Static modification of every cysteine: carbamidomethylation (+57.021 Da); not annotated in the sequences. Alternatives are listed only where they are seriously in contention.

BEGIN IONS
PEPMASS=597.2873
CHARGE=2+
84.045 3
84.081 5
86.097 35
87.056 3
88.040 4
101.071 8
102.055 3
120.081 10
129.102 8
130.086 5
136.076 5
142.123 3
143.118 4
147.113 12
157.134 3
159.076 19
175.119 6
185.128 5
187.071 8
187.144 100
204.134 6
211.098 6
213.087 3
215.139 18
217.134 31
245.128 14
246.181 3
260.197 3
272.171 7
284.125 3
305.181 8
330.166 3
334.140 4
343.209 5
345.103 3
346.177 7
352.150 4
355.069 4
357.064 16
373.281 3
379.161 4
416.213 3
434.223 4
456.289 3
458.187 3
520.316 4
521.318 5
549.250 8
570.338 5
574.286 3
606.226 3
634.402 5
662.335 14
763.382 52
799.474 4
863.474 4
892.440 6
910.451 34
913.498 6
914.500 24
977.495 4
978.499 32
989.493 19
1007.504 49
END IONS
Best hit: DAPFTLDETGK
Confidence in the match: 99%
Mods: none; Calculated mass: 1192.5612 Da; Explained intensity: 71%; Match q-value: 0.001; From protein: Putative Surface associated S-layer protein (NCAV_0187, A0A2K5AP30); Position in protein: 801-811; Taxon: Candidatus Nitrosocaldus; Order taken from the database: D1-A2
Fragment matches:
m/z 147.113: y1
m/z 204.134: y2
m/z 305.181: y3
m/z 434.223: y4
m/z 549.250: y5
m/z 662.335: y6
m/z 763.382: y7
m/z 910.451: y8
m/z 1007.504: y9
m/z 187.071: b2
m/z 284.125: b3
m/z 129.102: y1-H2O
m/z 130.086: y1-NH3
m/z 416.213: y4-H2O
m/z 892.440: y8-H2O
m/z 989.493: y9-H2O
m/z 88.040: a1
m/z 159.076: a2
m/z 187.144: internal-TL-CO
m/z 215.139: internal-TL
m/z 217.134: internal-PF-CO
m/z 245.128: internal-PF
m/z 330.166: internal-TLD
m/z 346.177: internal-PFT
m/z 574.286: internal-PFTLD
m/z 84.045: imm E-H2O
m/z 84.081: imm K-NH3
m/z 86.097: imm L/I
m/z 102.055: imm E
m/z 120.081: imm F

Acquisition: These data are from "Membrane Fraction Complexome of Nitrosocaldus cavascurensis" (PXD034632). Origin (species): Candidatus Nitrosocaldus cavascurensis. Recorded for this sample: material: cell membrane fraction; medium: freshwater medium with 1 mM ammonium chloride and 1 mM pyruvate; setting: bioreactor batch culture at 68 °C, pH 7.0; extract: n-dodecyl-beta-D-maltoside solubilized membrane proteins, blue-native PAGE gel bands. The digestion used trypsin. Instrument = Q Exactive HF. Processing: isotope clusters collapsed and converted to charge 1; other peaks left as measured.